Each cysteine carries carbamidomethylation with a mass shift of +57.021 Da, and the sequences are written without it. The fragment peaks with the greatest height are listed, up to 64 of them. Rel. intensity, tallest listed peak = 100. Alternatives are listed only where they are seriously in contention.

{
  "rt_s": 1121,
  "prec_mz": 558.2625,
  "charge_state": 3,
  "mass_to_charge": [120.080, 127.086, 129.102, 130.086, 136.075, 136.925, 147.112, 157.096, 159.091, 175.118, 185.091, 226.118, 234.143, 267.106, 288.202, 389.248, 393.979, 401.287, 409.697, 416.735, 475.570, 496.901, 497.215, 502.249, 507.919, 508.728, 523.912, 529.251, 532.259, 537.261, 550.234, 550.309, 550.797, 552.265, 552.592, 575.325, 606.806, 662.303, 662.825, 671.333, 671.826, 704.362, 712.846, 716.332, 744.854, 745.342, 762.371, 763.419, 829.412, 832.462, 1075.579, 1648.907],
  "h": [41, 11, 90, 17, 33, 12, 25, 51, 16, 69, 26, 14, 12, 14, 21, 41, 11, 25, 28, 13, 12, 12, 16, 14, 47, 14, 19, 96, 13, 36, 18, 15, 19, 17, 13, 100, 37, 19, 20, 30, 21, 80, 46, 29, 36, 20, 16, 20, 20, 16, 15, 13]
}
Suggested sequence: SPM[Oxidation]EHENKEWTLR (secure)
PTMs: oxidation on M3 | Calculated monoisotopic mass: 1671.7675 Da | Intensity explained: 41% | Bond coverage: 10 of 12 | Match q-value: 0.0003 | Precursor neutral mass: 1671.766 Da
Interpreted peaks: 157.096 a2+ | 159.091 Imm-W | 175.118 y1+ | 185.091 b2+ | 288.202 y2+ | 389.248 y3+ | 416.735 y6++ | 496.901 y11+++ | 529.251 y12+++ | 575.325 y4+ | 606.806 y9++ | 671.333 y10++ | 704.362 y5+ | 832.462 y6+

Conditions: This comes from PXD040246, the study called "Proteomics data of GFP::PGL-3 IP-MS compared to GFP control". This sample is of Caenorhabditis elegans origin. Sample details: material: embryos; treatment: heat stress (26 °C); extract: GFP-Trap immunoprecipitation. Protein cleavage by trypsin. The peptide ions were fragmented by HCD; the mass spectrometer was Orbitrap Exploris 480.